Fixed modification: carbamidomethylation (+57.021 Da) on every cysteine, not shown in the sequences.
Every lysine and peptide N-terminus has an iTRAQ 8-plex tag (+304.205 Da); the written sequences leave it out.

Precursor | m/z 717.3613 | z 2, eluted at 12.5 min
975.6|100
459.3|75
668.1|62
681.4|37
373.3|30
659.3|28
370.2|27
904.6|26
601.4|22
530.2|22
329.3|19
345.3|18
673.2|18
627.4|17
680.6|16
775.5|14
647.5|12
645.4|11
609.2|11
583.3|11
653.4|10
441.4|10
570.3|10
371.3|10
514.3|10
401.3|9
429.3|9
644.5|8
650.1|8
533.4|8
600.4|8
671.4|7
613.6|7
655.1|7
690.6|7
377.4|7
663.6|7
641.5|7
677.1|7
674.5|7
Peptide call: DQVQEAPSGQA - fairly confident, 90%
Modified residues: only the fixed ones | Molecular formula: C52[13C]7H96N17[15N]O23 | Monoisotopic mass: 1432.7101 Da | Share of listed intensity explained: 41% | Neutral mass: 1432.708 Da | Residues the ladder does not order: D1-V3, P7-A11
Annotation: 345.3 (y4-NH3); 459.3 (y5); 530.2 (y6); 641.5 (y7-H2O); 647.5 (b3); 659.3 (y7); 775.5 (b4); 904.6 (b5); 975.6 (b6)

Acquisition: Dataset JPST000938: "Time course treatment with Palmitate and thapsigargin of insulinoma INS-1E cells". Biological source: Rattus rattus. Sample conditions: material: INS-1E insulinoma cells; strain: INS-1E. Peptides were generated by digestion with trypsin. Mass spectrometer LTQ Orbitrap Velos, fragmentation CID. Fragment m/z values are accurate only to about 0.5.